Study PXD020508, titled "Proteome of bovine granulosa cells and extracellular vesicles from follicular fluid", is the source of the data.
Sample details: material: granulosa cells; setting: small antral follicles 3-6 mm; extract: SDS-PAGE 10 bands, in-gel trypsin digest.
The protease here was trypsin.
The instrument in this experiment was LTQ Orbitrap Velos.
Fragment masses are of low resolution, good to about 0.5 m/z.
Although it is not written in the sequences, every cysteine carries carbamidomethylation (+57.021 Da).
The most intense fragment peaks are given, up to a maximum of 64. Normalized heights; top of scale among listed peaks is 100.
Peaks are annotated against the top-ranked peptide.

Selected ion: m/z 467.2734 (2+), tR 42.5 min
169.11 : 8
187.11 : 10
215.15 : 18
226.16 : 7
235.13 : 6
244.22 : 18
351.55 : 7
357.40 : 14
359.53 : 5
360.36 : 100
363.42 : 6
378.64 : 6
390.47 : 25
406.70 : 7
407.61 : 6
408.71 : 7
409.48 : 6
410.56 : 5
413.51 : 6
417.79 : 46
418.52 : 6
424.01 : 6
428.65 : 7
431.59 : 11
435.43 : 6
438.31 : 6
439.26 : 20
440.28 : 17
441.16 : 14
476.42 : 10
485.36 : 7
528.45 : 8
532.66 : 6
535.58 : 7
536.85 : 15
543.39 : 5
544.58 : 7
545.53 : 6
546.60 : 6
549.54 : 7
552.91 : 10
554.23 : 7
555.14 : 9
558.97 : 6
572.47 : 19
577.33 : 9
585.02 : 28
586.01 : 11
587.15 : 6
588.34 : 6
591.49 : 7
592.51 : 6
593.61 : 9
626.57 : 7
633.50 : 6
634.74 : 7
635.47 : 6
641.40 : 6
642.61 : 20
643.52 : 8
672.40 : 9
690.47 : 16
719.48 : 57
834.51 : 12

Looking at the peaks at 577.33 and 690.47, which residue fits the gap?
Observed difference: 113.14. Matching residue: leucine or isoleucine (L/I). Residue mass: 113.08.

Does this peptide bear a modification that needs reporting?
Negative.

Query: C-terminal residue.
The residue is lysine (K).

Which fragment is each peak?
y2 +PK	244.22
y3 +I	357.40
y4 +K	485.36
y5 +S	572.47
y6 +F	719.48
y6²⁺	360.36
y7 +D	834.51
y7²⁺	417.79
b2 +VD	215.15
b5 +FSK	577.33
b6 +I	690.47
y2-H2O	226.16
b6-H2O	672.40
a2	187.11

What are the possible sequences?
VDFSKIPK
Confidence: confident

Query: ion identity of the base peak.
m/z: 360.36 | Ion: y6²⁺ | Description: the last 6 residues (FSKIPK), charge 2+

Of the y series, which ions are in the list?
y2, y3, y4, y5, y6 and y7.